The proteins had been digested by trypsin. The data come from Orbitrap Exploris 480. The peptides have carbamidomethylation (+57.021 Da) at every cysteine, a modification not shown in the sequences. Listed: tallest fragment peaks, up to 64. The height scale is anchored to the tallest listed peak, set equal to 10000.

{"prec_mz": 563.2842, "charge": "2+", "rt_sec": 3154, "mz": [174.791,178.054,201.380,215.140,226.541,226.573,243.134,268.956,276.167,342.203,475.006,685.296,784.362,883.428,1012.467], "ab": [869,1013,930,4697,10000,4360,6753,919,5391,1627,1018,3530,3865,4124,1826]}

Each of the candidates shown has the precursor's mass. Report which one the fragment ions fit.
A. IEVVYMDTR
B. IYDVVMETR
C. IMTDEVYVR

Option A. Matches (b and y ions) = 7 for A, 2 for B and 1 for C.

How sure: high, 99%
Fragment ions: 276.167 is y2; 685.296 is y5; 784.362 is y6; 883.428 is y7; 1012.467 is y8; 243.134 is b2; 342.203 is b3; 215.140 is a2